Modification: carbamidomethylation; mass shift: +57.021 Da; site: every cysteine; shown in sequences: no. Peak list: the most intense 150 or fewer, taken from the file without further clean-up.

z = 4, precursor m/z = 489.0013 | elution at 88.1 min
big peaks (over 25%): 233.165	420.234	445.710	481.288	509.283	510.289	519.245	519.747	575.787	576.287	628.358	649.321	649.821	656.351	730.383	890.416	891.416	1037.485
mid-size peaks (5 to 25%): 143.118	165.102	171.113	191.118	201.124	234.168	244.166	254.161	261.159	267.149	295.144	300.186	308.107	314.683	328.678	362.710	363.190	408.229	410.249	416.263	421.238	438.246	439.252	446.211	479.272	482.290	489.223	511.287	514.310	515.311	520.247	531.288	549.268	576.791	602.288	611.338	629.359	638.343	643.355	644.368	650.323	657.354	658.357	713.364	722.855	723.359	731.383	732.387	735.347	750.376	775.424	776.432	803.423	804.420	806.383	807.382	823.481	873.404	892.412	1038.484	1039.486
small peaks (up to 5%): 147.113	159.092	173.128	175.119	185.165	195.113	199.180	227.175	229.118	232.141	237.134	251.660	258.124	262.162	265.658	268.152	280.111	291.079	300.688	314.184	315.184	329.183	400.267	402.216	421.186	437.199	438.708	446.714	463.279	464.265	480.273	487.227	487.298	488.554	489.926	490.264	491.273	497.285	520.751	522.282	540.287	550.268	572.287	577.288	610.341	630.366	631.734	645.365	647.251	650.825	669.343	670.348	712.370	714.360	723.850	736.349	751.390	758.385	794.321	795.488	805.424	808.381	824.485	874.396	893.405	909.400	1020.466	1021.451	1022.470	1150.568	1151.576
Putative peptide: RPPSAFFLFCSENRPK
Match confidence: very strong, 99%
Alternatives: nothing close
PTMs: only the fixed ones
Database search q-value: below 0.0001
Source protein: High mobility group protein B2 (Hmgb2, P30681)
Location: 97-112
Taxon: Mus musculus
Ions assigned:
mz,ion
147.113,y1
195.113,internal-PP
233.165,internal-FL-28
234.168,internal-FL-28 M+1
237.134,b2-17
244.166,y2
254.161,b2
261.159,internal-FL
262.162,internal-FL M+1
267.149,internal-FF-28
268.152,internal-FF-28 M+1
280.111,internal-FC-28
295.144,internal-FF
308.107,internal-FC
328.678,b6^2
329.183,b6^2 M+1
400.267,y3
402.216,b7^2
408.229,internal-FFL
410.249,a4
420.234,b4-18
421.238,b4-18 M+1
437.199,y7-17^2
438.246,b4
439.252,b4 M+1
445.710,y7^2
446.211,y7^2 M+1
446.714,y7^2 M+2
481.288,a5
482.290,a5 M+1
487.227,internal-SENR
497.285,y4-17
509.283,b5
510.289,b5 M+1
511.287,b5 M+2
514.310,y4
515.311,y4 M+1
519.245,y8^2
519.747,y8^2 M+1
520.247,y8^2 M+2
520.751,y8^2 M+3
550.268,internal-PSAFF
575.787,y9^2
576.287,y9^2 M+1
576.791,y9^2 M+2
577.288,y9^2 M+3
628.358,a6
629.359,a6 M+1
630.366,a6 M+2
638.343,b6-18
643.355,y5
649.321,y10^2
649.821,y10^2 M+1
650.323,y10^2 M+2
650.825,y10^2 M+3
656.351,b6
657.354,b6 M+1
658.357,b6 M+2
712.370,y6-18
713.364,y6-17
722.855,y11^2
723.359,y11^2 M+1
730.383,y6
731.383,y6 M+1
732.387,y6 M+2
775.424,a7
776.432,a7 M+1
803.423,b7
804.420,b7 M+1
805.424,b7 M+2
890.416,y7
891.416,y7 M+1
892.412,y7 M+2
1020.466,y8-17
1037.485,y8
1038.484,y8 M+1
1039.486,y8 M+2
1150.568,y9
1151.576,y9 M+1

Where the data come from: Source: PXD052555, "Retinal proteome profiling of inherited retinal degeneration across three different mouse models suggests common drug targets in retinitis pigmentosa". Source species: Mus musculus. The sample: material: retina; genotype: wild type; health: healthy; time: postnatal day 38; setting: dark rearing to postnatal day 28, then cyclic light rearing for 9 days; sex: female. The protein sample was treated with trypsin for digestion. For these measurements the instrument was Q Exactive and fragmentation was done by HCD.